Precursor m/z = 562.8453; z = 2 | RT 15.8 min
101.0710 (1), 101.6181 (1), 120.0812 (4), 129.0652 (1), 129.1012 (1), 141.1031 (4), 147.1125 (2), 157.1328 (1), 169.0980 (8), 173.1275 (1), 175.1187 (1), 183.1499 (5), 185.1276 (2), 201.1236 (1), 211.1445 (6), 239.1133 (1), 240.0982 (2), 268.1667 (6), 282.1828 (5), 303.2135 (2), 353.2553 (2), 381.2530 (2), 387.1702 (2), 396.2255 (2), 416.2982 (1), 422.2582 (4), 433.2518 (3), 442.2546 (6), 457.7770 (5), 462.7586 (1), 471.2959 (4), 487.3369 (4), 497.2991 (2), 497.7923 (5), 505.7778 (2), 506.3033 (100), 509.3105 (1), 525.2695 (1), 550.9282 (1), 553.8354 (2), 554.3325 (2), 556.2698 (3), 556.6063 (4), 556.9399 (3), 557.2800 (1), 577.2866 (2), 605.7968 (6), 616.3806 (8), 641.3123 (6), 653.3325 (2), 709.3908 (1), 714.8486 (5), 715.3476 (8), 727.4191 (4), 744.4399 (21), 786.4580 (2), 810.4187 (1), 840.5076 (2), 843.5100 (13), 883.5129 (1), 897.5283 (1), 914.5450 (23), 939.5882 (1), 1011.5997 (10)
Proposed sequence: IPAVQEAIRK [99%]
Molecular formula: C50H89N15O14
Bond coverage: 9 of 9
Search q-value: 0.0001
Order taken from the database: none
Marked peaks:
101.0710 1 imm(Q)
101.6181 1 ?
120.0812 4 ?
129.0652 1 ?
129.1012 1 y1-H2O
141.1031 4 PA-CO internal
147.1125 2 y1
157.1328 1 AI-CO internal
169.0980 8 PA internal
173.1275 1 ?
175.1187 1 ?
183.1499 5 a2
185.1276 2 AI internal
201.1236 1 ?
211.1445 6 b2
239.1133 1 ?
240.0982 2 ?
268.1667 6 PAV internal
282.1828 5 b3
303.2135 2 y2
353.2553 2 a4
381.2530 2 b4
387.1702 2 ?
396.2255 2 PAVQ internal
416.2982 1 y3
422.2582 4 y7++
433.2518 3 ?
442.2546 6 ?
457.7770 5 y8++
462.7586 1 ?
471.2959 4 ?
487.3369 4 y4
497.2991 2 y9-H2O++
497.7923 5 y9-NH3++
505.7778 2 ?
506.3033 100 y9++
509.3105 1 b5
525.2695 1 PAVQE internal
550.9282 1 ?
553.8354 2 p-H2O++
554.3325 2 p-NH3++
556.2698 3 ?
556.6063 4 ?
556.9399 3 ?
557.2800 1 ?
577.2866 2 ?
605.7968 6 ?
616.3806 8 y5
641.3123 6 ?
653.3325 2 ?
709.3908 1 b7
714.8486 5 ?
715.3476 8 ?
727.4191 4 y6-NH3
744.4399 21 y6
786.4580 2 ?
810.4187 1 ?
840.5076 2 ?
843.5100 13 y7
883.5129 1 ?
897.5283 1 ?
914.5450 23 y8
939.5882 1 ?
1011.5997 10 y9

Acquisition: Sample: Desulfofundulus sp. TPOSR. Cleaved with trypsin. The spectra come from Orbitrap Exploris 480, and fragmentation was by HCD.